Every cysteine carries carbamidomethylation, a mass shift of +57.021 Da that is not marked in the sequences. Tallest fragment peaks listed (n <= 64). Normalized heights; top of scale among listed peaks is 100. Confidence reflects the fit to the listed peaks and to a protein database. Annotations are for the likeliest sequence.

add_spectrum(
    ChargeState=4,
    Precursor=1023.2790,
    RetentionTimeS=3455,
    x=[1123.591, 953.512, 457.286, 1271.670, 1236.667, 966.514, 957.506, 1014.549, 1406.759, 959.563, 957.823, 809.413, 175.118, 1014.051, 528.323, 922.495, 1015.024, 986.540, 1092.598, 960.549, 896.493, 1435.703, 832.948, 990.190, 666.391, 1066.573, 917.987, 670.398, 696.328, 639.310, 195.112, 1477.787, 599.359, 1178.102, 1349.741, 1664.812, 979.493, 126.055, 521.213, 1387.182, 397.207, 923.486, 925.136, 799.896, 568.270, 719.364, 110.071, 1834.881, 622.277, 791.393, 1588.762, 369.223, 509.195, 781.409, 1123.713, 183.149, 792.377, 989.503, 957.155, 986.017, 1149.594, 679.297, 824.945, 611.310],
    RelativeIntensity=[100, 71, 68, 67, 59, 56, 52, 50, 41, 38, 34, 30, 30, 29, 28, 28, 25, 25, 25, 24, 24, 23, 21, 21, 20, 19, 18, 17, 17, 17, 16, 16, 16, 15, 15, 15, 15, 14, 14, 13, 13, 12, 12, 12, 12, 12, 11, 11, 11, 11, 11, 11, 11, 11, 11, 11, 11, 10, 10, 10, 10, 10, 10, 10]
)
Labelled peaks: 175.118: y1 +R | 369.223: y3 +PP | 666.391: y6 +PSL | 959.563: y9 +PPV | 1477.787: y14-18 | 110.071: H immonium
Best candidate: GQTSYSTTSLPPPPPSHPASQPPLPASHPSQPPVPSLPPR as its M+1 isotope
Estimated probability: 0.35
Close rivals: GQTSYSTTSLPPPPPSHPASQPPLPASHPSQ[Deamidated]PPVPSLPPR - 0.25
Observed mass: 4089.087 Da (M+1 peak)

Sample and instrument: This one is from Homo sapiens. Enzymatic digestion was performed using trypsin. The spectra were recorded with HCD fragmentation.